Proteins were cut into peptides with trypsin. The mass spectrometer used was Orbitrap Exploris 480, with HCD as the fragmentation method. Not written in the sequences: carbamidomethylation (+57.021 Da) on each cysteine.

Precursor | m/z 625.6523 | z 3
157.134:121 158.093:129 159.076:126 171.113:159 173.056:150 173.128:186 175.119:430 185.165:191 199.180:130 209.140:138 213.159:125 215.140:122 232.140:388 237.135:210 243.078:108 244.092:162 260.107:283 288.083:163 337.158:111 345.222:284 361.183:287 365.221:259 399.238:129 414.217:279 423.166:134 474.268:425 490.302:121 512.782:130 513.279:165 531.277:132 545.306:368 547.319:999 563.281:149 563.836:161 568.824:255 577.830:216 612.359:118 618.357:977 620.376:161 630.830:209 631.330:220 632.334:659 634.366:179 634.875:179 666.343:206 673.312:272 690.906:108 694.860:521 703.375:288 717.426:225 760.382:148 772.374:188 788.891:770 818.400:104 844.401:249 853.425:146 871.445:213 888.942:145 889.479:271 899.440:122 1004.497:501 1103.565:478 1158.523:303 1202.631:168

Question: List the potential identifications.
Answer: VAQGMGASSLEDLRDIGR, firm

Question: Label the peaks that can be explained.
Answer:
- y(15)²⁺, 788.891
- y(13)²⁺, 694.860
- y(1), 175.119
- y(2), 232.140
- y(3), 345.222
- internal-MGA, 260.107
- y(6)²⁺, 365.221
- y(16)-NH3²⁺, 844.401
- y(11)²⁺ 13C, 631.330
- y(11)²⁺, 630.830
- y(12)²⁺, 666.343
- b(2), 171.113
- y(14)²⁺, 760.382
- y(1)-NH3, 158.093
Probable second peptide in the scan: RIEIGKENTIIIDGAGDASAIEGR, charge 4, m/z 625.34; its peaks: y(3) 361.183, y(4) 474.268, y(5) 545.306, y(6) 632.334, y(7) 703.375, y(8) 818.400